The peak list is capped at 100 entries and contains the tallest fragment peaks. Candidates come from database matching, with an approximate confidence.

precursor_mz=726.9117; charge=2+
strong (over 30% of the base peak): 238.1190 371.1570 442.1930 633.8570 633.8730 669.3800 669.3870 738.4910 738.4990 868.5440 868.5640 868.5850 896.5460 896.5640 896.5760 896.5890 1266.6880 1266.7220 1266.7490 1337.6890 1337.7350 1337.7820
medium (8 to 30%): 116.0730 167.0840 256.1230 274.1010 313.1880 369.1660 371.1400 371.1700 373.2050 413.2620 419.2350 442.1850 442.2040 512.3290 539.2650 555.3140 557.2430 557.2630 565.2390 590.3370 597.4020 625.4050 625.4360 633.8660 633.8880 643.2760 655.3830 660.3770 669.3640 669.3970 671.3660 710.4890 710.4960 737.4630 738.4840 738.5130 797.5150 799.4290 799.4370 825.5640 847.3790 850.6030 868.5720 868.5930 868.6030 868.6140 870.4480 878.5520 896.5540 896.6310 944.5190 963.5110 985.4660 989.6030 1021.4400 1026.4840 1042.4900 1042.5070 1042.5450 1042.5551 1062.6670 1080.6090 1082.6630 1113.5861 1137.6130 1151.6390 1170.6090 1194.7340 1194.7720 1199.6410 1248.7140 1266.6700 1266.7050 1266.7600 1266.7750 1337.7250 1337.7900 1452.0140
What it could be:
* GAKRVIISAPSADAP, 99%
Formula: C63H109N19O20 | Monoisotopic mass: 1451.8096 Da | Explained intensity: 19% | From protein: Glyceraldehyde-3-phosphate dehydrogenase (GAPDH, P04406) | Residues: 115-129 | Taxon: Homo sapiens | Precursor neutral mass: 1451.809 Da | Stretches of unproven order: G1-R4, S8-A9, P10-D13
Annotation: 413.26 is b4, 442.19 is y5-H2O, 512.33 is b5, 557.26 is y6, 625.41 is b6, 633.87 is b13^2, 660.38 is b14-H2O^2, 669.38 is b14^2, 738.50 is b7, 868.57 is a9, 878.55 is b9-H2O, 896.56 is b9, 1248.71 is b13-H2O, 1266.72 is b13, 1337.74 is b14

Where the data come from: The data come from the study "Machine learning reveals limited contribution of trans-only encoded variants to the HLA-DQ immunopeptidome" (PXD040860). The material is from Homo sapiens. Conditions of this sample: run type: fraction series; strain: IHW09043; material: HLA-homozygous B lymphoblastoid cells; medium: RPMI with 15% fetal bovine serum and sodium pyruvate; extract: HLA-DQ-bound peptides (SPVL3 antibody affinity eluate); fraction: RP-HPLC fraction 18. Digestion enzyme: none used. What were the spectra measured on? TripleTOF 5600.